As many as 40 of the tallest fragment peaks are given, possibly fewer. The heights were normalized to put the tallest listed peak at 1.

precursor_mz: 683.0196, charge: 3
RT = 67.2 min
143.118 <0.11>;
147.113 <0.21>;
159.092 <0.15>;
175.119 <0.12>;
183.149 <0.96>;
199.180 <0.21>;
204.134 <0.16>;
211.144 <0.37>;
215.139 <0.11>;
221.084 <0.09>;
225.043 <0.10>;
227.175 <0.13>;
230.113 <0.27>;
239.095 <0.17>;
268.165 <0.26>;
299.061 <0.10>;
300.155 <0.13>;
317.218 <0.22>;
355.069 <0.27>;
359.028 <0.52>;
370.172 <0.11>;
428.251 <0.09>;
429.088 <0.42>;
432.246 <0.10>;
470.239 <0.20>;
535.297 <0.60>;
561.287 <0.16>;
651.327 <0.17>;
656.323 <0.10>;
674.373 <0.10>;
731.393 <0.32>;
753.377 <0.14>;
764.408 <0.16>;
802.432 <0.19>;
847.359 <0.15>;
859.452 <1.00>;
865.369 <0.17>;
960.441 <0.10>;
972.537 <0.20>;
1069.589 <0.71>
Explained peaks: y9 at 859.452; internal LP-CO at 183.149; y11 at 1069.589; y11(2+) at 535.297; internal LP at 211.144; y7 at 731.393; b2 at 230.113; internal GLP at 268.165; y3 at 317.218; y1 at 147.113; y10 at 972.537; y8 at 802.432; b9 at 865.369; y2 at 204.134; y5 at 561.287; b9-H2O at 847.359; internal GLE at 300.155; b4-H2O at 370.172; b10-H2O at 960.441; y6 at 674.373; y4 at 432.246
Possible sequences:
  TQSAFSEGGLPIGAGLEDLGK (prob. 99%)
Molecular formula: C89H143N23O32
Monoisotopic mass: 2046.0269 Da
Bond coverage: 13 of 20
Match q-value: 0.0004
Measured neutral mass: 2046.037 Da
Residues the ladder does not order: T1-Q2, S3-G9

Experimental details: Proteolysis: trypsin. Note that the instrument was Q Exactive HF.